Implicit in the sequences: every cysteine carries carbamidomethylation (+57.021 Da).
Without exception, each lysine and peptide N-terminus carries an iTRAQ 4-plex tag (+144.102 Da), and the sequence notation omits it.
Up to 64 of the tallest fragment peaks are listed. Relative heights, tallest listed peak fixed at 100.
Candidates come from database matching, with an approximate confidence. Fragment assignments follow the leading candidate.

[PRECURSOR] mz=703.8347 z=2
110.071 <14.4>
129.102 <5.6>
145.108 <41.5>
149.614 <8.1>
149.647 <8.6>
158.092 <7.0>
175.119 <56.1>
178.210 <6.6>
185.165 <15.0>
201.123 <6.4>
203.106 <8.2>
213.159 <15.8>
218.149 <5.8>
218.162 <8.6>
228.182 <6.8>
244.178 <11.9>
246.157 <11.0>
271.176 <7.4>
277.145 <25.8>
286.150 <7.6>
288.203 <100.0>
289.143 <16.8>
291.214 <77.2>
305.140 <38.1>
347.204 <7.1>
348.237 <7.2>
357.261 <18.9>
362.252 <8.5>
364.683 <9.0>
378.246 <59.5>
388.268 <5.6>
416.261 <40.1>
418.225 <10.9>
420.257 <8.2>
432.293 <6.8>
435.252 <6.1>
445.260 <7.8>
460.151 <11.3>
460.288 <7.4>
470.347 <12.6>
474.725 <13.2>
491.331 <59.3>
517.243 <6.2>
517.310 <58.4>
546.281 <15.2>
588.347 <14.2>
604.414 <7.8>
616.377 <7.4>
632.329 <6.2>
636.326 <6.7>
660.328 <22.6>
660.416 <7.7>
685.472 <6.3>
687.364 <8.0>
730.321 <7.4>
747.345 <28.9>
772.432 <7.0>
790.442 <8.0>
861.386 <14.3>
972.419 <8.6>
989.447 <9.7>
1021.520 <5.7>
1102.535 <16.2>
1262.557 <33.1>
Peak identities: 175.12 y1+ +R, 288.20 y2+ +I, 747.35 y6+, 861.39 y7+ +N, 989.45 y8+ +Q, 1102.54 y9+ +L, 305.14 b1+ +C, 418.23 b2+ +L, 546.28 b3+ +Q, 660.33 b4+ +N, 158.09 y1-NH3+, 271.18 y2-NH3+, 730.32 y6-NH3+, 972.42 y8-NH3+, 277.15 a1+, 632.33 a4+, 460.15 internal PCSD, 145.11 tag ion
Peptide matches: {"CLQNPCSDIR": 0.99}
Mods: only the fixed ones
Bond coverage: 6 of 9
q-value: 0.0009
Source protein: Stalled ribosome sensor GCN1 (Gcn1, E9PVA8)
Measured neutral mass: 1405.655 Da

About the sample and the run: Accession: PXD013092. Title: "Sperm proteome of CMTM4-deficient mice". Sample source (organism): Mus musculus. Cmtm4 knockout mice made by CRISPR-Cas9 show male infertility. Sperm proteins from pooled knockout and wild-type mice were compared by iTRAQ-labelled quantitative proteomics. Recorded for this sample: material: sperm; itraq mix: Cmtm4 knockout and wild type. Proteolytic enzyme: trypsin. Data were collected on Q Exactive.